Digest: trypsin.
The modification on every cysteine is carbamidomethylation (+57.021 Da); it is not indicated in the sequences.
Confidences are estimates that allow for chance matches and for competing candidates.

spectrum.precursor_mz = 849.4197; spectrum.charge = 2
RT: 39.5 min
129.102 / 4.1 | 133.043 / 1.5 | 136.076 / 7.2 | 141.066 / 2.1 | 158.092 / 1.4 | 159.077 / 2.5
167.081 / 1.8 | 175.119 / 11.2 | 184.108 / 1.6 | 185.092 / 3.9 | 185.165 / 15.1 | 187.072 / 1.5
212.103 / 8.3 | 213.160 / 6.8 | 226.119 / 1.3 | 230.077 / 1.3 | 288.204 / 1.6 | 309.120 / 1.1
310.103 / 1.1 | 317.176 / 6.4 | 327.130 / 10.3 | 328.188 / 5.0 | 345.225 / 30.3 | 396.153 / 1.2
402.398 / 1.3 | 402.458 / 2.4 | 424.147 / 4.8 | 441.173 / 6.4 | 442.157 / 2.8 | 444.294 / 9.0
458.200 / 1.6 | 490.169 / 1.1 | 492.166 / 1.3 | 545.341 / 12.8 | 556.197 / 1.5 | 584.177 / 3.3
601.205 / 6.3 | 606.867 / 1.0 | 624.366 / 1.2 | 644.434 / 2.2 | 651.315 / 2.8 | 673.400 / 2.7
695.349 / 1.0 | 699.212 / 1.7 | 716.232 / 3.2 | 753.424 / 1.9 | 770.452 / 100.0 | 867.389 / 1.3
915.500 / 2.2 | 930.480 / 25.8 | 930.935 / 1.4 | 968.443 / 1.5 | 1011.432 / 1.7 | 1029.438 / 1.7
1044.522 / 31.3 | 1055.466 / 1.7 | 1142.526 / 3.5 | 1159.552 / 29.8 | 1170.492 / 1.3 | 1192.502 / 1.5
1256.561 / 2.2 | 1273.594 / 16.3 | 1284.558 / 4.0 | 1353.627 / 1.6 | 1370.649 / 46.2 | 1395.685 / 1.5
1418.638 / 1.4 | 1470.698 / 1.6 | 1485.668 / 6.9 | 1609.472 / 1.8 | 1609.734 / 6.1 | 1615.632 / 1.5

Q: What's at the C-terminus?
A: Arginine [R].

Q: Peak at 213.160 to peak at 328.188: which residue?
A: For a gap of 115.028, the match is aspartate (D), with residue mass 115.027.

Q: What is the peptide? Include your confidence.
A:
1. VLDPNDNCPQTVGIR (99%)

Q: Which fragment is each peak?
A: y1 at 175.119, y2 at 288.204, y3 at 345.225, y4 at 444.294, y5 at 545.341, y6 at 673.400, y7 at 770.452, y8 at 930.480, y9 at 1044.522, y10 at 1159.552, y11 at 1273.594, y12 at 1370.649, y13 at 1485.668, b2 at 213.160, b3 at 328.188, y1-NH3 at 158.092, y7-NH3 at 753.424, y10-NH3 at 1142.526, y11-NH3 at 1256.561, a2 at 185.165, int(PN-CO) at 184.108, int(PN) at 212.103, int(PQ) at 226.119, int(ND) at 230.077, int(DPN) at 327.130, int(PNDN) at 441.173, int(DPND) at 442.157, int(PNDNC) at 601.205, C(cam) immonium at 133.043
Another precursor seems to contribute: SGAGLHTASSCYWDSTTDGSCTVK [z=3] - y6 at 651.315, b8 at 695.349, y8 at 867.389, y9 at 968.443, b11 at 1029.438, y10 at 1055.466, y11 at 1170.492, b12 at 1192.502